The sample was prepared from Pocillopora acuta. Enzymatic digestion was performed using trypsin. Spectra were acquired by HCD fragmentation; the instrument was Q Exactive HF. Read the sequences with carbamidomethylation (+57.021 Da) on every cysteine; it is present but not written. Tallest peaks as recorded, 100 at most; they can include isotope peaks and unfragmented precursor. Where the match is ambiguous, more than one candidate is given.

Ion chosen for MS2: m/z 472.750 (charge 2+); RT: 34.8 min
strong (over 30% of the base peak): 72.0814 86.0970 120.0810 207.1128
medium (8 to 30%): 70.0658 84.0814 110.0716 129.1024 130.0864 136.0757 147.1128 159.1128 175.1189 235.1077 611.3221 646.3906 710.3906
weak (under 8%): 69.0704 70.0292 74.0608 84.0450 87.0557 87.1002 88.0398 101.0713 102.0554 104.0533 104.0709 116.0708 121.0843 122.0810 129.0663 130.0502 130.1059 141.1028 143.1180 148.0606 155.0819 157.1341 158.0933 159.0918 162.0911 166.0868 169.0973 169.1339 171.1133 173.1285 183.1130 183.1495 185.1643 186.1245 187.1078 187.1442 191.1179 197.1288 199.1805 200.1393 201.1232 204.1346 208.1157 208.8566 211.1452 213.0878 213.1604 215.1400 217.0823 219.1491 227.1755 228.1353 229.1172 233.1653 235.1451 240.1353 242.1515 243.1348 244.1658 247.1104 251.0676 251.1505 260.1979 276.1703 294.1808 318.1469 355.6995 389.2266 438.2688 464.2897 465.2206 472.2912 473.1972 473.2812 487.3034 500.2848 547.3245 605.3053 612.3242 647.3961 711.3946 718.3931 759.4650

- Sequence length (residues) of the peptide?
  It has 8 residues.

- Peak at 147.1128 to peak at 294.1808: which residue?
  With a residue mass of 147.0684, phenylalanine (F) matches the gap of 147.0680.

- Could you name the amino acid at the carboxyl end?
  Lysine (K).

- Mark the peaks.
  m/z 72.0814: imm(V)
m/z 84.0814: imm(K-NH3)
m/z 86.0970: imm(L/I)
m/z 87.1002: imm(L/I) M+1
m/z 104.0533: imm(M)
m/z 120.0810: imm(F)
m/z 121.0843: imm(F) M+1
m/z 129.1024: y1-H2O
m/z 130.0864: y1-NH3
m/z 130.1059: y1-H2O M+1
m/z 143.1180: internal-GL-CO
m/z 147.1128: y1
m/z 171.1133: internal-GL
m/z 207.1128: a2
m/z 208.1157: a2 M+1
m/z 235.1077: b2
m/z 247.1104: internal-VM[+15.9949]
m/z 276.1703: y2-H2O
m/z 294.1808: y2
m/z 318.1469: internal-M[+15.9949]GL
m/z 355.6995: y6++
m/z 464.2897: y4
m/z 547.3245: y5-CH4SO
m/z 611.3221: y5
m/z 612.3242: y5 M+1
m/z 646.3906: y6-CH4SO
m/z 647.3961: y6-CH4SO M+1
m/z 710.3906: y6
m/z 711.3946: y6 M+1

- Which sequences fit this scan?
  1) SFVM[+15.9949]GLFK - secure, 99%

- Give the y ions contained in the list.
  y1, y2, y4, y5 and y6.

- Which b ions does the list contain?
  b2.

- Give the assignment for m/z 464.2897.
  m/z 464.2897 is identified as y4, representing the last 4 residues (GLFK), charge 1+.

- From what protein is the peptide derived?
  Very long-chain specific acyl-CoA dehydrogenase, mitochondrial (pdam_00000914, A0A3M6T6K4, Pocillopora damicornis), residues 54 to 61 (not unique: other genes encoding it, 1).